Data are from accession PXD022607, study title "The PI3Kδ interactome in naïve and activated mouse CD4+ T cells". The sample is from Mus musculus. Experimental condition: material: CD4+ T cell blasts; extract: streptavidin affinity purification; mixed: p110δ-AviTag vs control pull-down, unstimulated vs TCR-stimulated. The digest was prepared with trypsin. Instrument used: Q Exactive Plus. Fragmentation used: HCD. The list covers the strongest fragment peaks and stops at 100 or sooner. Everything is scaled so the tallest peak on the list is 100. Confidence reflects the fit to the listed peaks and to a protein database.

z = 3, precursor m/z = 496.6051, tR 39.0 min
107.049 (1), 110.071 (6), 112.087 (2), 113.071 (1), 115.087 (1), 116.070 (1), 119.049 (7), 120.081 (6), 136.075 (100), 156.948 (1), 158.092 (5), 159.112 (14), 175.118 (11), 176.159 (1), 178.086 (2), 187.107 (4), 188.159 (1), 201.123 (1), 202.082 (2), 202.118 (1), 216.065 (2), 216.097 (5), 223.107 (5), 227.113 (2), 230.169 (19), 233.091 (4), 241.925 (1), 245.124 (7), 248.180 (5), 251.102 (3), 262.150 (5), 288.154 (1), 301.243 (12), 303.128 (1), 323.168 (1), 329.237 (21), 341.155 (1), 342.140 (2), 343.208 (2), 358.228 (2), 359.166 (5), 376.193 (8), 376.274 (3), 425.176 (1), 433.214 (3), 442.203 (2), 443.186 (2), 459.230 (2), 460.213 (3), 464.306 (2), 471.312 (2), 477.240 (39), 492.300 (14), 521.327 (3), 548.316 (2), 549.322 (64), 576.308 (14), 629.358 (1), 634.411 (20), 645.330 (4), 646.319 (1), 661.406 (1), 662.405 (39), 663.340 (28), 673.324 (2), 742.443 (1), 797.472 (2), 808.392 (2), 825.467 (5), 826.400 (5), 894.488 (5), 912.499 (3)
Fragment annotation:
| m/z | ion |
|---|---|
| 175.118 | y1 |
| 262.150 | y2 |
| 376.193 | y3 |
| 477.240 | y4 |
| 576.308 | y5 |
| 663.340 | y6 |
| 826.400 | y7 |
| 329.237 | b1 |
| 492.300 | b2 |
| 549.322 | b3 |
| 662.405 | b4 |
| 825.467 | b5 |
| 912.499 | b6 |
| 158.092 | y1-NH3 |
| 245.124 | y2-NH3 |
| 359.166 | y3-NH3 |
| 459.230 | y4-H2O |
| 460.213 | y4-NH3 |
| 645.330 | y6-H2O |
| 646.319 | y6-NH3 |
| 323.168 | y6-H2O++ |
| 808.392 | y7-H2O |
| 894.488 | b6-H2O |
| 301.243 | a1 |
| 464.306 | a2 |
| 521.327 | a3 |
| 634.411 | a4 |
| 797.472 | a5 |
| 159.112 | int. SV-CO |
| 187.107 | int. SV |
| 201.123 | int. VT |
| 202.082 | int. NS |
| 216.097 | int. TN |
| 223.107 | int. YS-CO |
| 233.091 | int. YS-H2O |
| 251.102 | int. YS |
| 288.154 | int. SVT |
| 303.128 | int. TNS |
| 112.087 | imm R-NH3 |
| 136.075 | imm Y |
| 230.169 | tag ion |
Best hit: (tmt)-VYGLYSVTNSR, very strong
Modified residues: a TMT 6/10/11-plex tag on the N-terminus | Molecular formula: C64[13C]4H107N16[15N]O20 | Mass error: -3.2 ppm | Organism: Mus musculus | Stretches of unproven order: none